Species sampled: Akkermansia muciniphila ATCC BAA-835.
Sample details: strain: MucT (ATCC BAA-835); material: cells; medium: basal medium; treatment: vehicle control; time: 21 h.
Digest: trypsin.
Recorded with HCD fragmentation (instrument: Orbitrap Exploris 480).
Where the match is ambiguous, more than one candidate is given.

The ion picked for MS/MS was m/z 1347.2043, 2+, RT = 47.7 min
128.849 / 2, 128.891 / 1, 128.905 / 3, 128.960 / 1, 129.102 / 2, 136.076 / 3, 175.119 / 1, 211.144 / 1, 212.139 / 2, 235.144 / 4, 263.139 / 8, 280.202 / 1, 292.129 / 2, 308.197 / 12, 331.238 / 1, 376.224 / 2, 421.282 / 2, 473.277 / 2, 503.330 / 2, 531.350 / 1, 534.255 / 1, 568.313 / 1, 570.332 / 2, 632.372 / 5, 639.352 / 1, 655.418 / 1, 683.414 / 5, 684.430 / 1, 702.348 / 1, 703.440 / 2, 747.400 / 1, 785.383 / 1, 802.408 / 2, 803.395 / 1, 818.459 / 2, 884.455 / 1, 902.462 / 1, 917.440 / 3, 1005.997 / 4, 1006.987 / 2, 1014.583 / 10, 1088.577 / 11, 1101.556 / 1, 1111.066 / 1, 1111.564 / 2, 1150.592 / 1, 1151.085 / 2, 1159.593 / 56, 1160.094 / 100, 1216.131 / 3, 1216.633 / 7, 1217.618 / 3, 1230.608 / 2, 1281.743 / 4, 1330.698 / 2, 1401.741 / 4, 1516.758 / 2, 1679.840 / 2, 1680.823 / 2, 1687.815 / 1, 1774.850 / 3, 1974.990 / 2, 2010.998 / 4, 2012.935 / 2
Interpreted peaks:
| m/z | ion |
|---|---|
| 175.119 | y1 |
| 503.330 | y4 |
| 632.372 | y5 |
| 747.400 | y6 |
| 1088.577 | y9 |
| 1217.618 | y10 |
| 1330.698 | y11 |
| 1401.741 | y12 |
| 1516.758 | y13 |
| 1679.840 | y14 |
| 2010.998 | y17 |
| 1005.997 | y17++ |
| 1111.066 | y19++ |
| 1159.593 | y20++ |
| 1216.131 | y21++ |
| 263.139 | b2 |
| 376.224 | b3 |
| 473.277 | b4 |
| 570.332 | b5 |
| 683.414 | b6 |
| 1160.094 | b20++ |
| 1150.592 | y20-H2O++ |
| 1151.085 | b20-H2O++ |
| 235.144 | a2 |
| 655.418 | a6 |
| 211.144 | internal LP |
| 308.197 | internal LPP |
| 421.282 | internal LPPL |
| 568.313 | internal PPLPY |
| 639.352 | internal PPLPYA |
| 136.076 | imm. Y |
| 1111.564 | y19++ isotope |
| 1216.633 | y21++ isotope |
Peptide call: YVLPPLPYAYDALEPMLDEKTVR
Reliability: very strong
Modified residues: none
Formula: C126H193N27O36S
Mass error: +4.4 ppm
Backbone bonds with an ion: 16 of 22
Protein: Superoxide dismutase (Amuc_1592, B2ULM5)
Position in protein: 17-39
Organism: Akkermansia muciniphila
Observed mass: 2692.394 Da
Order taken from the database: Y1-V2, P7-A9, P15-L17, T21-V22